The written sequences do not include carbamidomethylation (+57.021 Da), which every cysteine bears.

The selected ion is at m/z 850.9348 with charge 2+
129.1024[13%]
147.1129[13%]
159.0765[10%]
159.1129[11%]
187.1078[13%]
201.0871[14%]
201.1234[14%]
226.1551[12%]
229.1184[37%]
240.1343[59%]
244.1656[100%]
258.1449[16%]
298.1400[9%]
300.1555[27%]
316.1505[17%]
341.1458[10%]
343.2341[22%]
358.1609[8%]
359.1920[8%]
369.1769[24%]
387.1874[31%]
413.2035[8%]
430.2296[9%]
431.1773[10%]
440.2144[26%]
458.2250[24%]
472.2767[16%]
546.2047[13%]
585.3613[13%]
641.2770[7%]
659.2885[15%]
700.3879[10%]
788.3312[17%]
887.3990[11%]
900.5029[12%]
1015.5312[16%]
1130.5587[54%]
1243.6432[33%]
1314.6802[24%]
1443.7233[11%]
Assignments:
147.1129,y1
244.1656,y2
343.2341,y3
472.2767,y4
585.3613,y5
700.3879,y6
900.5029,y8
1015.5312,y9
1130.5587,y10
1243.6432,y11
1314.6802,y12
1443.7233,y13
159.0765,b2
258.1449,b3
387.1874,b4
458.2250,b5
129.1024,y1-H2O
226.1551,y2-H2O
240.1343,b3-H2O
369.1769,b4-H2O
440.2144,b5-H2O
359.1920,a4
430.2296,a5
159.1129,int. SV-CO
187.1078,int. SV
201.0871,int. EA
201.1234,int. SL
229.1184,int. VE
298.1400,int. SVE-H2O
300.1555,int. VEA
316.1505,int. SVE
358.1609,int. DIE
431.1773,int. IDDS
Candidates, best first:
  ASVEAIDDSLDIEVPK (confidence 0.99)
Mods: none
Chemical formula: C73H121N17O29
Theoretical neutral mass: 1699.8516 Da
Mass error: +2.0 ppm
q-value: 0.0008
Protein match: Coenzyme F420 hydrogenase subunit alpha (frhA, P19496)
Taxon: Methanothermobacter thermautotrophicus
Cleavage: one end was not made by the enzyme
Stretches of unproven order: A1-S2, S9-L10

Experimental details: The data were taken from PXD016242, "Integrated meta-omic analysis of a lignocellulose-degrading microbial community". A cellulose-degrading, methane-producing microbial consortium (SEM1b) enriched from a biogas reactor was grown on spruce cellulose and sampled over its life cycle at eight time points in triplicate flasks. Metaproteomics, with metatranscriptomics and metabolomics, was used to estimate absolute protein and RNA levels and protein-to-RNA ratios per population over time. Peptides were generated by digestion with trypsin. Fragmentation was carried out by HCD, with Q Exactive as the instrument.